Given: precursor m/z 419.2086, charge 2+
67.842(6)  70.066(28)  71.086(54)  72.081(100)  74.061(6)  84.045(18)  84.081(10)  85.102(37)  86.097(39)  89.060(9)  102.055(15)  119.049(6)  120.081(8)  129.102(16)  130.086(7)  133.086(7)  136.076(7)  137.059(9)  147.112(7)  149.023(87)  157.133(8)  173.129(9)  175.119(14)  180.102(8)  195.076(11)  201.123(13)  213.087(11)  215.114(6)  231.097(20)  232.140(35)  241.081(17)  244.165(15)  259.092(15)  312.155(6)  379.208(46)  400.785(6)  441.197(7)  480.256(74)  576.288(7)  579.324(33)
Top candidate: EEVTFGR [0.99]
Elemental formula: C36H56N10O13 | Intensity explained: 52% | Cleavages seen: 5 of 6 | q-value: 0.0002 | Species: Saccharomyces cerevisiae
Peak identities: immonium V at 72.081 | y4 at 480.256 | y3 at 379.208 | y2 at 232.140 | y5 at 579.324 | a2 at 231.097 | immonium E-H2O at 84.045 | b2-H2O at 241.081 | a1 at 102.055 | b2 at 259.092 | y1 at 175.119 | internal VT at 201.123 | internal VT-CO at 173.129 | immonium F at 120.081 | b4-H2O at 441.197 | immonium T at 74.061 | y2-NH3 at 215.114

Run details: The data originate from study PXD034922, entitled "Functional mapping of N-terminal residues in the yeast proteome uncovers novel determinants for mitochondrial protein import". Sample origin: Saccharomyces cerevisiae. Experimental condition: strain: BY4741; material: cells; genotype: ARD1-protein A tagged; treatment: bait Ard1p (NatA); extract: IgG affinity purification of translating ribosomes (sel-TRAP). The proteins underwent trypsin digestion. Fragmentation was carried out by HCD, with Q Exactive as the instrument.